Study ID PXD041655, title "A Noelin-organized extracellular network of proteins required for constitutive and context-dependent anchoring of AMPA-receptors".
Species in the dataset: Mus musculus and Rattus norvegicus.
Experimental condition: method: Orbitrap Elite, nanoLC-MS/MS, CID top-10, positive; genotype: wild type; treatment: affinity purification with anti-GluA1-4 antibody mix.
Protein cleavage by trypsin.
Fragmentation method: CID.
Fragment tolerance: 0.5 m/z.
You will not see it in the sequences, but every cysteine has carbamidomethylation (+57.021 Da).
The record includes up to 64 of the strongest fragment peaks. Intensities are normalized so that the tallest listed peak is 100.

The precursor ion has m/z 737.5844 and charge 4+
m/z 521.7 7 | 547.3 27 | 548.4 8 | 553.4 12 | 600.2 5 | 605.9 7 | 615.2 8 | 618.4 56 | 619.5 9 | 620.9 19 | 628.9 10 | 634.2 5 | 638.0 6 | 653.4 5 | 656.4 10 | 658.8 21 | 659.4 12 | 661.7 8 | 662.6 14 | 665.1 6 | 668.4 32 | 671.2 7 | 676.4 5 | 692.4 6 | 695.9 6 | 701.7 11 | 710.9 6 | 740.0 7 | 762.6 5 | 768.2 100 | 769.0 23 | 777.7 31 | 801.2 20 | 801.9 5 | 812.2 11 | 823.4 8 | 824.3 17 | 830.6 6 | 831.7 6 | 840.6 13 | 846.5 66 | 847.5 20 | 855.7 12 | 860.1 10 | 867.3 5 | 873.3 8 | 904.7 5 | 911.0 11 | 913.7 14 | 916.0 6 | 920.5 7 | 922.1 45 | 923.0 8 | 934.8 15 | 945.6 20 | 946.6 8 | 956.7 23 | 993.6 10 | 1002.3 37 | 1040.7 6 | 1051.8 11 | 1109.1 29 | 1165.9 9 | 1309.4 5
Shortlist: {"KNHEMFEGNDKYEGYCVDLASEIAK": "99%"}
Matched intensity: 48%
Bonds covered: 10 of 24
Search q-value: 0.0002
Peak annotations:
547.3 y5
618.4 y6 +A
846.5 y8 +DL
945.6 y9 +V
553.4 y10(2+) +C
812.2 b13(2+)
840.6 b14(2+) +G
922.1 b15(2+) +Y
1002.3 b16(2+) +C
668.4 b16(3+)
1051.8 b17(2+) +V
1109.1 b18(2+) +D
1165.9 b19(2+) +L
777.7 b19(3+)
1309.4 b22(2+) +ASE
911.0 b23(3+) +I
548.4 y5 M+1
619.5 y6 M+1
847.5 y8 M+1
946.6 y9 M+1